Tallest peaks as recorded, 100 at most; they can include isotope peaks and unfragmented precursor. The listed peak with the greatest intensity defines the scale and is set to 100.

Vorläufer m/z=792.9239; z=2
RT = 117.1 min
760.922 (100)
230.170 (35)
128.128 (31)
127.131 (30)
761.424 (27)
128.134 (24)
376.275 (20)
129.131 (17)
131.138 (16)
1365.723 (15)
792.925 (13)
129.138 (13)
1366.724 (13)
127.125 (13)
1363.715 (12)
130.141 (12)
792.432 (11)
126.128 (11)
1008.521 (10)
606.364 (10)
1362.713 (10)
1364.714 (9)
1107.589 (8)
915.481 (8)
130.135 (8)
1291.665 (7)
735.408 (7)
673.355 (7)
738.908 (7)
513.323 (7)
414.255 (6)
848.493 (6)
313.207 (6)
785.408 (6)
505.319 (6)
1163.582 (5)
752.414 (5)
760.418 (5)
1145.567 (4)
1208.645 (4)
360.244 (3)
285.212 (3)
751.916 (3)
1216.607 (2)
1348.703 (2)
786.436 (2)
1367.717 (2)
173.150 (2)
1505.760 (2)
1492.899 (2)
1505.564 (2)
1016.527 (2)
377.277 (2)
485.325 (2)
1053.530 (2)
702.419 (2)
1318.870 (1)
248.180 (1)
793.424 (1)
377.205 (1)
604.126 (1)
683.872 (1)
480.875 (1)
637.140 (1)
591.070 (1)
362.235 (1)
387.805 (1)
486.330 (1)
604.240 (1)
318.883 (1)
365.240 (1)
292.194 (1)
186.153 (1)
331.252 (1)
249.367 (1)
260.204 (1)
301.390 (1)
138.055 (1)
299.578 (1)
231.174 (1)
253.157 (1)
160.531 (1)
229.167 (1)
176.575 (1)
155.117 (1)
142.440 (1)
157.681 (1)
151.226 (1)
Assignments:
376.275	y1+ +K[TMT6plex]
505.319	y2+ +E
606.364	y3+ +T
735.408	y4+ +E
848.493	y5+ +L
1008.521	y6+ +C[Carbamidomethyl]
1107.589	y7+ +V
1208.645	y8+ +T
377.205	b1+ +[TMT6plex]-M[Oxidation]
414.255	b2-CH4SO+
513.323	b3-CH4SO+
673.355	b4-CH4SO+
786.436	b5-CH4SO+
915.481	b6-CH4SO+
1016.527	b7-CH4SO+
1145.567	b8-CH4SO+
760.922	precursor-CH4SO++
792.925	precursor++
230.170	cleaved tag
126.128	tag reporter
127.125	tag reporter
127.131	tag reporter
128.128	tag reporter
128.134	tag reporter
129.131	tag reporter
129.138	tag reporter
130.135	tag reporter
130.141	tag reporter
131.138	tag reporter
231.174	cleaved tag iso1
377.277	y1+ iso1
761.424	precursor-CH4SO++ iso1
793.424	precursor++ iso1
Rank 1: [TMT6plex]-M[Oxidation]TVC[Carbamidomethyl]LETEK[TMT6plex]
Confidence: firm, 99%
Modified residues: a TMT 6/10/11-plex tag on the N-terminus, oxidation on M1, carbamidomethylation on C4 and a TMT 6/10/11-plex tag on K9
Elemental formula: C61[13C]8H119N13[15N]2O22S2
Protein match: Biliverdin reductase A (BLVRA, P53004)
Residues: 201-209
Protein's organism: Homo sapiens
Observed mass: 1583.833 Da

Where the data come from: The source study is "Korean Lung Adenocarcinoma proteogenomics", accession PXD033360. Material from Homo sapiens was analysed. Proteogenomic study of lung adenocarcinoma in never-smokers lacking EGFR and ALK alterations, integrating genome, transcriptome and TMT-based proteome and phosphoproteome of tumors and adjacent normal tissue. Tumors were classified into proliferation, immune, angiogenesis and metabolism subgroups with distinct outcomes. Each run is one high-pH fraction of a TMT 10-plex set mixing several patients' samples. Sample details: material: lung tissue; clinical group: never-smoker lung adenocarcinoma without EGFR or ALK alteration; extract: tryptic peptides, high-pH reversed-phase fraction, global proteome; fraction: 9. Proteolysis was carried out with trypsin. Note that the data were acquired on Q Exactive with HCD fragmentation.